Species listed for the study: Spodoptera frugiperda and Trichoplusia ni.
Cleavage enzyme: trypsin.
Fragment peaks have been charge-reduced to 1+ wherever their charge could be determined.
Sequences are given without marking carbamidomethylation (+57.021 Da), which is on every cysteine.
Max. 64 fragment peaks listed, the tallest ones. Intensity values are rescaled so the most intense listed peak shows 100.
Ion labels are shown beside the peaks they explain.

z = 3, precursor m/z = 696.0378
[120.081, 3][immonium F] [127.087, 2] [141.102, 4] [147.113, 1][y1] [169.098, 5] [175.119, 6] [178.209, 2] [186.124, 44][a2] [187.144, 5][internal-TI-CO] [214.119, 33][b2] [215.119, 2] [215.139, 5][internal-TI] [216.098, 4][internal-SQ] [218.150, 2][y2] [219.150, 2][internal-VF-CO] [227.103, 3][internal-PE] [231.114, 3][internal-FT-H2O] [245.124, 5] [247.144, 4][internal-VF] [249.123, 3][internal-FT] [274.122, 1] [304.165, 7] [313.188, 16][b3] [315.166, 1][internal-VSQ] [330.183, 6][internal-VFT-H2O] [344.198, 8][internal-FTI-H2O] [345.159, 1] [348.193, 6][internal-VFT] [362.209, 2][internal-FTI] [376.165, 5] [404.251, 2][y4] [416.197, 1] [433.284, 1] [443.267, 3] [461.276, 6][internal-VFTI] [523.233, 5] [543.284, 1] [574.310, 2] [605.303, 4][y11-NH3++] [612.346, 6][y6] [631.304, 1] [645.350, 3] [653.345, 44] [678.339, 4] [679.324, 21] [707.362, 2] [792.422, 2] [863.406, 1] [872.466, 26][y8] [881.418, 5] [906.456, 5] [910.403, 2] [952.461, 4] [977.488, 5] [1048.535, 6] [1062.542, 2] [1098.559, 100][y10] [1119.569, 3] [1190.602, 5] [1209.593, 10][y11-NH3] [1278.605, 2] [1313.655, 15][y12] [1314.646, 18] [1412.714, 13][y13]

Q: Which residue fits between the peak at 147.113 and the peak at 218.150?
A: The residue mass of alanine (A) is 71.037, which matches the gap of 71.037.

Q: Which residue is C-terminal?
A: K, lysine.

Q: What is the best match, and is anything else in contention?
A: NVVFTIVSQPEPYHASVAK
Match confidence: 0.99

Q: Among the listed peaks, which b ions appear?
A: b2 and b3.

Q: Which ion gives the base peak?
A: It is y10 at m/z 1098.559: the last 10 residues (PEPYHASVAK), charge 1+.

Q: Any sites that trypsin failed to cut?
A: It has none.

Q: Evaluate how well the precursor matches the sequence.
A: +1.0 ppm, based on a calculated m/z of 696.0371.